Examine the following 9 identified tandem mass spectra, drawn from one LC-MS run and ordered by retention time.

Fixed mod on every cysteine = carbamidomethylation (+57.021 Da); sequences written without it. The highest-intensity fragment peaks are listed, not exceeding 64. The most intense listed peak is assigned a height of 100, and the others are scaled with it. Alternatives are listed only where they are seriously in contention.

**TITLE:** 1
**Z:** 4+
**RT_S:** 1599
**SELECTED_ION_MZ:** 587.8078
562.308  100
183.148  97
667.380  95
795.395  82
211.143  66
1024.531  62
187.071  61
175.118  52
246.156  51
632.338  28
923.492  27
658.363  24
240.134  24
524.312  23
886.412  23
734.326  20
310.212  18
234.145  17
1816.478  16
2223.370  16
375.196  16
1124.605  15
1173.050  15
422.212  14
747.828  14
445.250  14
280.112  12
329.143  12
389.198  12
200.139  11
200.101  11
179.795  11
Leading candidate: GELEKEEAQPIVTKYKEEAR as its M+1 isotope, high
Calculated mass: 2346.2067 Da
Share of listed intensity explained: 80%
Species: Homo sapiens
Ions assigned: {"y9++": 562.308, "internal PI-CO": 183.148, "y11++": 667.380, "y6": 795.395, "internal PI": 211.143, "y8": 1024.531, "b2": 187.071, "y1": 175.118, "y2": 246.156, "y5": 632.338, "y7": 923.492, "y11-H2O++": 658.363, "b8": 886.412, "internal PIV": 310.212, "y3": 375.196, "y11+++": 445.250, "internal EAQ": 329.143, "y6-H2O++": 389.198, "internal AQ": 200.101}

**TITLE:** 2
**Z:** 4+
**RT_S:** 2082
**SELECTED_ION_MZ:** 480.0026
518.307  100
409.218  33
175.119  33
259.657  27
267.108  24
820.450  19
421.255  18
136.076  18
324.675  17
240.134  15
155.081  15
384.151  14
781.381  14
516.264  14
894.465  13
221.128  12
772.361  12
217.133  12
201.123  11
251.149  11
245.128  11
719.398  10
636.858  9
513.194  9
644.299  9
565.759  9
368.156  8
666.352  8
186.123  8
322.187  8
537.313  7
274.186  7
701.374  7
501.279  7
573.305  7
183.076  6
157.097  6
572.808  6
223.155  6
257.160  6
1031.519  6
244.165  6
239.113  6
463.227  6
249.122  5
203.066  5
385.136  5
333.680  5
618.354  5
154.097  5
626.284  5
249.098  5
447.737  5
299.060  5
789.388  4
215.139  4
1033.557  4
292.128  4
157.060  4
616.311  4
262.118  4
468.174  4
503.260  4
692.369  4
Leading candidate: QASDLEKIHLDEKSFR as its M+1 isotope, high
Calculated mass: 1914.9799 Da
Share of listed intensity explained: 33%
Species: Homo sapiens
Ions assigned: {"y3": 409.218, "y1": 175.119, "y5-H2O++": 324.675, "b4-H2O": 384.151, "y6": 781.381, "y8++": 516.264, "y7": 894.465, "y10++": 636.858, "y5": 666.352, "y2": 322.187, "y4": 537.313, "y11++": 701.374, "y9++ isotope": 573.305, "b2-NH3": 183.076, "y9++": 572.808, "y8": 1031.519, "b4-NH3": 385.136, "y5++": 333.680, "y7++": 447.737, "b14-NH3++": 789.388, "b13+++": 503.260, "y11-H2O++": 692.369}

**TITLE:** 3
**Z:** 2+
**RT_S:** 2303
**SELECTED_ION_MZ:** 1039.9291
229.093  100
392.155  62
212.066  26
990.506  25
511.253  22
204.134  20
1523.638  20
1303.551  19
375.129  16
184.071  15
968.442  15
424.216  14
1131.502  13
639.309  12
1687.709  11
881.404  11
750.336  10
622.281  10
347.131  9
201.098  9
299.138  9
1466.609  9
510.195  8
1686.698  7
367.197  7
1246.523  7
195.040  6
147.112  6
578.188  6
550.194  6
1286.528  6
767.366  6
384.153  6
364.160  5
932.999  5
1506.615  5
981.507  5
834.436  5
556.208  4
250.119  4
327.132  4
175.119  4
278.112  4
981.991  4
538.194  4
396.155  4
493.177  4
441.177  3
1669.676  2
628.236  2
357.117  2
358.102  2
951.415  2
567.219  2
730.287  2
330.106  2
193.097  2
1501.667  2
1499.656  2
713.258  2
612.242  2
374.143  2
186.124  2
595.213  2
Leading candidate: NNYYGYGDYSNQQSGYGK as its M+1 isotope, high
Calculated mass: 2076.8450 Da
Share of listed intensity explained: 79%
Species: Homo sapiens
Ions assigned: {"b2": 229.093, "b3": 392.155, "b2-NH3": 212.066, "y5": 511.253, "y2": 204.134, "y14": 1523.638, "y12": 1303.551, "b3-NH3": 375.129, "y9": 968.442, "y4": 424.216, "y10": 1131.502, "y6": 639.309, "y15 isotope": 1687.709, "y8": 881.404, "y7-NH3": 750.336, "y6-NH3": 622.281, "a2": 201.098, "internal YY-CO": 299.138, "y13": 1466.609, "y15": 1686.698, "y3": 367.197, "y11": 1246.523, "y1": 147.112, "y12-NH3": 1286.528, "y7": 767.366, "internal YYG": 384.153, "a3": 364.160, "y14-NH3": 1506.615, "internal NY-CO": 250.119, "internal YY": 327.132, "internal NY": 278.112, "b4-NH3": 538.194, "internal NYY": 441.177, "y15-NH3": 1669.676, "y9-NH3": 951.415, "b5": 612.242, "b3-H2O": 374.143, "y2-H2O": 186.124, "b5-NH3": 595.213}

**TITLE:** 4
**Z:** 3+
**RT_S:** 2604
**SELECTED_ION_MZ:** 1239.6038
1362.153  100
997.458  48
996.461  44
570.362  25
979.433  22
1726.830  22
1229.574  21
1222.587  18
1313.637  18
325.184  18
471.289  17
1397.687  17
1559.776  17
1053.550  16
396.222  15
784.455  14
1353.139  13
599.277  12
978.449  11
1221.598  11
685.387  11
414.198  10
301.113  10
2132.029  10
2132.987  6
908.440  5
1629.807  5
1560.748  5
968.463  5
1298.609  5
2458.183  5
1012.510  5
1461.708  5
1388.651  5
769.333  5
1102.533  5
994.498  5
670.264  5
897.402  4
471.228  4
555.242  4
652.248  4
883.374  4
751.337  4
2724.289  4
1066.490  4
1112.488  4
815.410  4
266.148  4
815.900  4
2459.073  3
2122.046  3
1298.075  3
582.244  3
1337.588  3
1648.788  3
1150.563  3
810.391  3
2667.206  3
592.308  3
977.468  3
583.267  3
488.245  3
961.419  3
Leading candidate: NEGLGQPQVAPPAPAASPAASSRPQPQN[+0.9840]GSSGMGSTVSK, high
Calculated mass: 3715.7860 Da
Share of listed intensity explained: 54%
Species: Homo sapiens
Ions assigned: {"y29++": 1362.153, "y11": 997.458, "y11-H2O": 979.433, "y26++": 1229.574, "y28++": 1313.637, "internal PQV": 325.184, "y30++": 1397.687, "y33++": 1559.776, "internal LGQP": 396.222, "y29-H2O++": 1353.139, "b6": 599.277, "b4": 414.198, "b3": 301.113, "y22": 2132.029, "y26": 2458.183, "y30-H2O++": 1388.651, "b10": 994.498, "b5": 471.228, "y22++": 1066.490, "y12": 1112.488, "internal APP": 266.148, "b6-NH3": 582.244, "y14": 1337.588, "b10-NH3": 977.468}

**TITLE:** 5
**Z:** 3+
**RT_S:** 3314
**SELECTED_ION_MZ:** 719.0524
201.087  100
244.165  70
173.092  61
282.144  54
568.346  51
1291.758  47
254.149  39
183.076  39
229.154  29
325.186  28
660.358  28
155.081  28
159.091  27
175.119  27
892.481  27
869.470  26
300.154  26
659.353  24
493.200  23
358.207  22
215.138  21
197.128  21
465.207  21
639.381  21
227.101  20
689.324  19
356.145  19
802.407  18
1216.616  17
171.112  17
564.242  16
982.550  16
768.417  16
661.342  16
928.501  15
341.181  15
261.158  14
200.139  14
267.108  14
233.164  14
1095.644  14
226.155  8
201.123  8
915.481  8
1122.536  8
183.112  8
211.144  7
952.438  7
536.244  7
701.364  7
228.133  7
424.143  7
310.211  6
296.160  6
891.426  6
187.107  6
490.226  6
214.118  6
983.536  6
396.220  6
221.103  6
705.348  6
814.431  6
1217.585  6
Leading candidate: [+43.0058]-RVAPEEHPTLLTEAPLNPK, high
Calculated mass: 2154.1433 Da
Share of listed intensity explained: 20%
Ions assigned: {"y2": 244.165, "y5": 568.346, "y8": 869.470, "y3": 358.207, "y6": 639.381, "y9": 982.550, "y7": 768.417, "y3-NH3": 341.181, "y10": 1095.644, "y2-H2O": 226.155}

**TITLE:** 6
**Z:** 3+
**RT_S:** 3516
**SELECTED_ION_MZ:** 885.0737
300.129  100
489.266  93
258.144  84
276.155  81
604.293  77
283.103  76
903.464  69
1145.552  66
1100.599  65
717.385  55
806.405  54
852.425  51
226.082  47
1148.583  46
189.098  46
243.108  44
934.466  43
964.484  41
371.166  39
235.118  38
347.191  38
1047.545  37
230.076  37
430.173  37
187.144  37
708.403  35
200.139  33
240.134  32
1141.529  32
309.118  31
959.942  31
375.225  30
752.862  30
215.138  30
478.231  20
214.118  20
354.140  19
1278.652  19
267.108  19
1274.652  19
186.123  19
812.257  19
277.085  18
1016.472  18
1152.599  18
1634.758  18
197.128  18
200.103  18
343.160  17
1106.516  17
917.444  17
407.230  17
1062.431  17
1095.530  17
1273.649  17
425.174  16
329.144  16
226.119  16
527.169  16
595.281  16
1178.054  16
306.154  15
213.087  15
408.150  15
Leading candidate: GNQAAYEHFETMKNQWIDNVEK as its M+1 isotope, high
Calculated mass: 2651.2075 Da
Share of listed intensity explained: 52%
Species: Homo sapiens
Ions assigned: {"b3": 300.129, "y4": 489.266, "y2-H2O": 258.144, "y2": 276.155, "y5": 604.293, "b3-NH3": 283.103, "y7": 903.464, "y9": 1145.552, "y6": 717.385, "internal NQ": 243.108, "b4": 371.166, "internal DN": 230.076, "internal YEH": 430.173, "y18++": 1141.529, "y15++": 959.942, "y3": 375.225, "internal NV": 214.118, "b4-NH3": 354.140, "internal EH": 267.108, "y10 isotope": 1274.652, "internal NV-CO": 186.123, "y13": 1634.758, "internal QA": 200.103, "internal IDN": 343.160, "y10": 1273.649, "b5-NH3": 425.174, "internal DNV": 329.144}

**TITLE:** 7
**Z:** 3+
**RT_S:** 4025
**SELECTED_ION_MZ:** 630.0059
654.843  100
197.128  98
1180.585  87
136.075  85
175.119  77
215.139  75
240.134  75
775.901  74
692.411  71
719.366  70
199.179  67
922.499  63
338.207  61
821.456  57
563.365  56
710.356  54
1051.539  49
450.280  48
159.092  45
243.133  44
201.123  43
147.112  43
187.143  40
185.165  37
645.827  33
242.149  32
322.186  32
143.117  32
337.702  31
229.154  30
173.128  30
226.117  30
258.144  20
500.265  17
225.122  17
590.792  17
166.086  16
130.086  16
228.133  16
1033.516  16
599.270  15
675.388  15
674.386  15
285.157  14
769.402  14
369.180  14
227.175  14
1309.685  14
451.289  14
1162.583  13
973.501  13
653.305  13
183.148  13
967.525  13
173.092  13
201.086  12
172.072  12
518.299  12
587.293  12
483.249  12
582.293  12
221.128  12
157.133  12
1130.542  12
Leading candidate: [-17.0265]-QIILEKEETEELKRF, very high
Calculated mass: 1886.9989 Da
Share of listed intensity explained: 64%
Species: Homo sapiens
Ions assigned: {"y10++": 654.843, "a2": 197.128, "y9": 1180.585, "internal LE-CO": 215.139, "internal EK-H2O": 240.134, "y12++": 775.901, "y5": 692.411, "y11++": 719.366, "internal II-CO": 199.179, "y7": 922.499, "b3": 338.207, "y6": 821.456, "y4": 563.365, "y11-H2O++": 710.356, "y8": 1051.539, "y3": 450.280, "internal LE": 243.133, "y10-H2O++": 645.827, "y2": 322.186, "y5-H2O++": 337.702, "internal EK": 258.144, "b2": 225.122, "y9++": 590.792, "y1": 166.086, "y8-H2O": 1033.516, "y5-NH3": 675.388, "y5-H2O": 674.386, "internal II": 227.175, "b4": 451.289, "y9-H2O": 1162.583, "y9-NH3++": 582.293}

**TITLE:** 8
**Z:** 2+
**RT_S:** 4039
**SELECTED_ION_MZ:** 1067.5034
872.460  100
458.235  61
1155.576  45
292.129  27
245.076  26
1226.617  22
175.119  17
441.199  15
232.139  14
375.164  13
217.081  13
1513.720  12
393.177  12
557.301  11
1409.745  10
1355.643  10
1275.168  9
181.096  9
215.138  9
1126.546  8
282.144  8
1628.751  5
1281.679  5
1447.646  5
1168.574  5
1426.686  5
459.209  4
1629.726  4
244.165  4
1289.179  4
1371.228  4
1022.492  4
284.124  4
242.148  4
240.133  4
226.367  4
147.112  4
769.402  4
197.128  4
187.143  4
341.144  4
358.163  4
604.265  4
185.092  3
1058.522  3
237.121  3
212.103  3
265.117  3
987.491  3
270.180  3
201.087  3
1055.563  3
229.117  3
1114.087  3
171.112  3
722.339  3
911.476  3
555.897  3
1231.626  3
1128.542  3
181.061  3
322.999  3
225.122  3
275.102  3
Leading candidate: YQTIDSAEAPADPFAVPEGR, very high
Calculated mass: 2133.0015 Da
Share of listed intensity explained: 66%
Species: Homo sapiens
Ions assigned: {"y8": 872.460, "y4": 458.235, "y11": 1155.576, "b2": 292.129, "y12": 1226.617, "y1": 175.119, "y2": 232.139, "b3-H2O": 375.164, "y15": 1513.720, "b3": 393.177, "y5": 557.301, "y13": 1355.643, "internal TI": 215.138, "y16": 1628.751, "y14": 1426.686, "internal PAD": 284.124, "internal APA": 240.133, "internal VP": 197.128, "internal TI-CO": 187.143, "b5-NH3": 604.265, "y10": 1058.522, "y9": 987.491, "internal AE": 201.087, "internal ID": 229.117, "internal AV": 171.112, "b2-NH3": 275.102}

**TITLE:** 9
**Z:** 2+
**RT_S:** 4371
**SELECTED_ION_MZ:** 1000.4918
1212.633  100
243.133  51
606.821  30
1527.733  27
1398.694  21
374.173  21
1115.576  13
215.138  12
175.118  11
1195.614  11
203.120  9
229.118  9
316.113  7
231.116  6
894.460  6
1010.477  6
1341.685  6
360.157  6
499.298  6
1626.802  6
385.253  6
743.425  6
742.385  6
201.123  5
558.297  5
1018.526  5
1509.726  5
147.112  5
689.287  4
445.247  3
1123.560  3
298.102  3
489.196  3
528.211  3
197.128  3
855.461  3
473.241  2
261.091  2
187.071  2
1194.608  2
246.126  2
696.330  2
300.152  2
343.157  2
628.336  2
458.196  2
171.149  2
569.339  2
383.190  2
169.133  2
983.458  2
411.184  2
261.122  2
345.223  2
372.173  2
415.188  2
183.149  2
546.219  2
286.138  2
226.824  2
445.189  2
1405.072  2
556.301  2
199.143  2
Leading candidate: IEMVEGEPPYLNENPLR, very high
Calculated mass: 1998.9721 Da
Share of listed intensity explained: 85%
Ions assigned: {"y10": 1212.633, "b2": 243.133, "y10++": 606.821, "y13": 1527.733, "y12": 1398.694, "b3": 374.173, "y9": 1115.576, "a2": 215.138, "y1": 175.118, "y10-NH3": 1195.614, "internal MV-CO": 203.120, "internal VE": 229.118, "internal EGE": 316.113, "internal MV": 231.116, "y11": 1341.685, "internal EMV": 360.157, "y4": 499.298, "y14": 1626.802, "y3": 385.253, "y6": 742.385, "internal VE-CO": 201.123, "y9++": 558.297, "y8": 1018.526, "y13-H2O": 1509.726, "a4": 445.247, "internal EGE-H2O": 298.102, "internal EMVE": 489.196, "y7": 855.461, "b4": 473.241, "internal EM": 261.091, "internal EG": 187.071, "y10-H2O": 1194.608, "y5": 628.336, "internal PY": 261.122, "internal VEG": 286.138}

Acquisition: The sample was prepared from Homo sapiens. Proteomic study of a single rheumatoid arthritis patient with inadequate response to DMARDs, sampled before and after 4 months of IL6 receptor inhibition with tocilizumab. Five leukocyte populations (CD14, CD4, CD8, CD19, CD56) were isolated by positive enrichment and profiled, with three replicate runs per population and time point. Leukocyte subsets isolated from blood by positive magnetic enrichment of CD14, CD4, CD8, CD19 and CD56; quantitative proteome analysis by LC-MS/MS on a Q Exactive. Sample details: clinical group: rheumatoid arthritis; material: CD4+ T cells; treatment: tocilizumab; time: 4 months; method: LC-MS/MS Q Exactive. Acquired with HCD fragmentation.